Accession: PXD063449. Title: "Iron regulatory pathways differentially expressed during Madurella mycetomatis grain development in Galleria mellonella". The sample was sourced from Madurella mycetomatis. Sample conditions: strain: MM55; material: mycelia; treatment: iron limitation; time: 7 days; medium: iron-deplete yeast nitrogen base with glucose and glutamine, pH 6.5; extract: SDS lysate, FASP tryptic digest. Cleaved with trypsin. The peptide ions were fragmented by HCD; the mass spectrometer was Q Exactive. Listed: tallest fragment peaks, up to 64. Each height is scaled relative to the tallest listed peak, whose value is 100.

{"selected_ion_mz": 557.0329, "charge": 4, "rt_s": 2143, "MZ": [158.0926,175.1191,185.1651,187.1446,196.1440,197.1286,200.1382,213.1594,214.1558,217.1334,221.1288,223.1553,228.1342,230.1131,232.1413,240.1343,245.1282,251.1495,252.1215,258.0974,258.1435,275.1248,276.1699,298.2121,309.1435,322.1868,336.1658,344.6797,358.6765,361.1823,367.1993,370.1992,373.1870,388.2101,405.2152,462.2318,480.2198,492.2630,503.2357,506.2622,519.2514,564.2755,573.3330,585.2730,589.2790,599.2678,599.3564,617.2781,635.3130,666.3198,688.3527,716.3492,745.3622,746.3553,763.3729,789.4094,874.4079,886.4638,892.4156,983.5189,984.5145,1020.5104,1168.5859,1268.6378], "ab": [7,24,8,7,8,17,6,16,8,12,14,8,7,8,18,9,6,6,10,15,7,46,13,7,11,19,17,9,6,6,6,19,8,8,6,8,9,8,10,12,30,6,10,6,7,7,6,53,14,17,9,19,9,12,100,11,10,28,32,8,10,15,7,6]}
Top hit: HHIDNVQITFKEPFGTEGR, 0.99
Chemical formula: C99H149N29O30
Precursor error: -0.0 ppm
Share of listed intensity explained: 67%
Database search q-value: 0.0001
Neutral mass: 2224.102 Da
Order taken from the database: Q7-I8, T9-F10
Identified fragments: 175.1191: y1 +R, 232.1413: y2 +G, 361.1823: y3 +E, 462.2318: y4 +T, 519.2514: y5 +G, 666.3198: y6 +F, 763.3729: y7 +P, 892.4156: y8 +E, 1020.5104: y9 +K, 1268.6378: y11 +TF, 275.1248: b2 +HH, 388.2101: b3 +I, 503.2357: b4 +D, 252.1215: b4++, 617.2781: b5 +N, 309.1435: b5++, 716.3492: b6 +V, 358.6765: b6++, 158.0926: y1-NH3, 745.3622: y7-H2O, 373.1870: y7-H2O++, 874.4079: y8-H2O, 370.1992: b3-H2O, 599.2678: b5-H2O, 688.3527: a6, 200.1382: int. VQ-CO, 217.1334: int. PF-CO, 223.1553: int. HI-CO, 228.1342: int. VQ, 240.1343: int. KE-H2O, 245.1282: int. PF, 251.1495: int. HI, 258.1435: int. KE, 276.1699: int. FK, 405.2152: int. FKE, 480.2198: int. HIDN, 506.2622: int. TFKE